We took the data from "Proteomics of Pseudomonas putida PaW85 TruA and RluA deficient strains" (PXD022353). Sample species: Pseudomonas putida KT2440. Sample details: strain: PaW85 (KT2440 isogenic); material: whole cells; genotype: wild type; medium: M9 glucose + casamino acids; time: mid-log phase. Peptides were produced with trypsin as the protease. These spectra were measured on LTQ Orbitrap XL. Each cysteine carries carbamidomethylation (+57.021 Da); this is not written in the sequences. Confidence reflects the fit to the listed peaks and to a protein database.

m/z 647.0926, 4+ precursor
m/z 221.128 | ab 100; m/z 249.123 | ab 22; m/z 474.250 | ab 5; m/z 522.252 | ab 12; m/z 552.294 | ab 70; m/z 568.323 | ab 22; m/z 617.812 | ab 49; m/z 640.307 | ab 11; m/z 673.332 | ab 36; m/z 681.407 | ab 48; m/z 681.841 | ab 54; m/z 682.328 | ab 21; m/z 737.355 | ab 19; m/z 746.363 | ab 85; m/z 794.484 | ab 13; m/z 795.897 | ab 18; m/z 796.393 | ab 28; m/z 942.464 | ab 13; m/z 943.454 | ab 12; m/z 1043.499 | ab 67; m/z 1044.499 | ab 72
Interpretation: IFHAVLLSNVEQMGVTTDDIARR
P(correct): 90%
Next best: nothing close
Modifications: none
Chemical formula: C112H185N33O35S
Calculated mass: 2584.3432 Da
Error: -0.7 ppm
Share of listed intensity explained: 57%
Backbone bonds with an ion: 9 of 22
Species: Pseudomonas putida
Neutral mass: 2584.341 Da
Fragment assignments: 474.250 y8(2+) | 552.294 y10(2+) | 568.323 b5 | 617.812 y11(2+) | 673.332 y12-17(2+) | 681.407 b6 | 681.841 y12(2+) | 737.355 y13-18(2+) | 746.363 y13(2+) | 794.484 b7 | 795.897 y14(2+) | 796.393 y14(2+) 13C